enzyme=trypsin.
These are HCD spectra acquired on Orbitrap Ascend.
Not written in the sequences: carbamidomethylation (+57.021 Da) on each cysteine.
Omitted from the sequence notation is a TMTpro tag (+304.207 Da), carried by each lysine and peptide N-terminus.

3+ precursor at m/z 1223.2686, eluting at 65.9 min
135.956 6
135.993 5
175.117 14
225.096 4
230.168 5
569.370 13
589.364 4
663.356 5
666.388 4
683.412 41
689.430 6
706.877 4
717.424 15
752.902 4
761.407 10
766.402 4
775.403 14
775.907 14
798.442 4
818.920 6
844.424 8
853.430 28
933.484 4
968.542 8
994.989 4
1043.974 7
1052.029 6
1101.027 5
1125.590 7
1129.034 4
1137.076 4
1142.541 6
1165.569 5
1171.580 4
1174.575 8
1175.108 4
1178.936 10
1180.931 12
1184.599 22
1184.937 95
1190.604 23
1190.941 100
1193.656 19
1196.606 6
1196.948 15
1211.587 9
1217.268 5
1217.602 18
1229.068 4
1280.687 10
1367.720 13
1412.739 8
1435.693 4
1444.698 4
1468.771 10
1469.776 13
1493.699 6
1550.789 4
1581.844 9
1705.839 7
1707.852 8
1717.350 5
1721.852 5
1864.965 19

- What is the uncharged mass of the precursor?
  3666.784 Da, found by subtracting 1.00728 from the m/z and multiplying the difference by 3.

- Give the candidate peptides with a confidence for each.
  QRQPPGTQQSHSS[Phospho]PGEITSSPQGLDNPALLR
Chance of being right: 99%
Alternatives: none close

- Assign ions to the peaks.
  y1 = 175.117, SH internal = 225.096, y5 = 569.370, b2 = 589.364, b9²⁺ = 663.356, y6-NH3 = 666.388, y6 = 683.412, a3 = 689.430, b10²⁺ = 706.877, b3 = 717.424, b11-H2O²⁺ = 766.402, b11²⁺ = 775.403, b11²⁺ iso1 = 775.907, y7 = 798.442, b12²⁺ = 818.920, b13-H3PO4²⁺ = 853.430, b6 = 968.542, b16-H3PO4²⁺ = 994.989, b16²⁺ = 1043.974, b18-NH3²⁺ = 1142.541, precursor-H3PO4³⁺ = 1190.604, y11 = 1193.656, precursor-H2O³⁺ = 1217.268, precursor-NH3³⁺ = 1217.602, b20-H2O²⁺ = 1229.068, y12 = 1280.687, y13 = 1367.720, b10 = 1412.739, b24²⁺ = 1435.693, y14 = 1468.771, y14 iso1 = 1469.776, y15 = 1581.844, b13-H3PO4 = 1705.839, y18 = 1864.965

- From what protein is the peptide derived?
  Protein DDI1 homolog 2 (DDI2, Q5TDH0, Homo sapiens), residues 109 to 139.